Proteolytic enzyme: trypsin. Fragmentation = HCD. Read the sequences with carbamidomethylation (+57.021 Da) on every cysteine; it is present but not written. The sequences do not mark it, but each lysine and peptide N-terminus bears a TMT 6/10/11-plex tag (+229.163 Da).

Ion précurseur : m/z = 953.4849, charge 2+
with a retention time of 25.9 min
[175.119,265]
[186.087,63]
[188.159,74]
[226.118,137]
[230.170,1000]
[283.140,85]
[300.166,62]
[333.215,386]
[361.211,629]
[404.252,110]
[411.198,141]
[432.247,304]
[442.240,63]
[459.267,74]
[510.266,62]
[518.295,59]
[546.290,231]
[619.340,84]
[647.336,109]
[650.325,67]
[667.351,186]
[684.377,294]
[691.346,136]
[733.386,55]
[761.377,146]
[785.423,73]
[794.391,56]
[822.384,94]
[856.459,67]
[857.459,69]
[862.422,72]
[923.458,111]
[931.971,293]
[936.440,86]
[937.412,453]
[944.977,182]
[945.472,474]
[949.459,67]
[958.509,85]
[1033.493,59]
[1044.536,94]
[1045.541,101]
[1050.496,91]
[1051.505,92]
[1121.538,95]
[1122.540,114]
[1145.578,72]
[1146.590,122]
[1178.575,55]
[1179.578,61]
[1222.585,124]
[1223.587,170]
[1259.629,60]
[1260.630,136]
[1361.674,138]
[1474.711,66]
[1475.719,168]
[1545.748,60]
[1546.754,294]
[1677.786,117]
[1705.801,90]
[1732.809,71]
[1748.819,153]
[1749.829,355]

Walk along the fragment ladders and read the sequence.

The precursor at m/z 953.4849 with charge 2+ has a neutral mass of 1904.955 Da.

y series from the C-terminal end, starting value H2O + H+ (19.018):
y1 175.119: +156.101 = R
y ion 459.267: +284.148 = possibly Q + R (order not shown)
y ion 684.377: +225.110 = possibly P + Q (order not shown)
y ion 785.423: +101.046 = T
y ion 856.459: +71.036 = A
y ion 1044.536: +188.077 = possibly G + M, or S + T (order not shown)
y ion 1145.578: +101.042 = T
y ion 1259.629: +114.051 = N
y ion 1474.711: +215.082 = possibly N + T, or Q + S (order not shown)
y ion 1545.748: +71.037 = A
From the last y ion up to MH+: 360.21 = M with the terminal +229.16

b series | from N-terminus | start H+ (1.007):
b1 361.211: +360.204 = M with the terminal +229.16
b2 432.247: +71.036 = A
b3 546.290: +114.043 = N
b4 647.336: +101.046 = T
b5 761.377: +114.041 = N
b6 862.422: +101.045 = T
b7 949.459: +87.037 = S
b8 1050.496: +101.037 = T
b9 1121.538: +71.042 = A
b10 1222.585: +101.047 = T

Combined: MANTNTSTAT[gap 225.110][gap 284.148]R. These steps give only the mass of each gap.

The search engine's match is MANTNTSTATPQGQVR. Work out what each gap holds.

PQ weighs 225.111, for the gap of 225.110.
GQV weighs 284.148, for the gap of 284.148.
Peptide mass: 1904.958 Da (calculated).

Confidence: confident, 99%
Identified fragments: 175.119 y1, 186.087 int. AN, 226.118 int. PQ, 230.170 intact tag, 283.140 int. PQG, 333.215 a1, 361.211 b1, 404.252 a2, 411.198 int. PQGQ, 432.247 b2, 442.240 y4-NH3, 459.267 y4, 510.266 int. PQGQV, 518.295 a3, 546.290 b3, 619.340 a4, 647.336 b4, 667.351 y6-NH3, 684.377 y6, 733.386 a5, 761.377 b5, 785.423 y7, 856.459 y8, 857.459 y8 13C, 862.422 b6, 944.977 precursor-NH3++, 949.459 b7, 1033.493 b8-NH3, 1044.536 y10, 1045.541 y10 13C, 1050.496 b8, 1051.505 b8 13C, 1121.538 b9, 1122.540 b9 13C, 1145.578 y11, 1222.585 b10, 1223.587 b10 13C, 1259.629 y12, 1474.711 y14, 1545.748 y15